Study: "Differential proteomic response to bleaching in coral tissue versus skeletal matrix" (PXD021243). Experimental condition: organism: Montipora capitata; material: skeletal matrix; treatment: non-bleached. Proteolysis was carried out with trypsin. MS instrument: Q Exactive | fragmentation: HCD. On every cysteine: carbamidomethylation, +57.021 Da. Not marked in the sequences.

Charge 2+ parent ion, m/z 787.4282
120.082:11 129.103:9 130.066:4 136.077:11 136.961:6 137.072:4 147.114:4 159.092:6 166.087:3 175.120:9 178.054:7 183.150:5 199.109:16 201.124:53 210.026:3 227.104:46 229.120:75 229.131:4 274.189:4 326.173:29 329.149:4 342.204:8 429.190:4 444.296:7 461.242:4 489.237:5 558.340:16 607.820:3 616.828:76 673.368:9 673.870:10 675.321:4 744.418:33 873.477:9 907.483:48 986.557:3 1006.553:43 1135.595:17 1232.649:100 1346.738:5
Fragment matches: 175.120 = y1 +R | 274.189 = y2 +V | 444.296 = y4 +GL | 558.340 = y5 +N | 744.418 = y6 +W | 907.483 = y7 +Y | 1006.553 = y8 +V | 1135.595 = y9 +E | 1232.649 = y10 +P | 616.828 = y10 2+ | 673.368 = y11 2+ +L | 229.120 = b2 +DI | 342.204 = b3 +L | 607.820 = y10-H2O 2+ | 201.124 = a2 | 199.109 = int. PE-CO | 227.104 = int. PE | 326.173 = int. PEV | 489.237 = int. PEVY | 675.321 = int. PEVYW | 136.077 = Y immonium | 159.092 = W immonium | 673.870 = y11 2+ iso1
Plausible peptides:
1. DILPEVYWNGLVR [confident, 99%]
PTMs: none; Monoisotopic mass: 1572.8300 Da; Precursor mass error: +7.5 ppm; Share of listed intensity explained: 88%; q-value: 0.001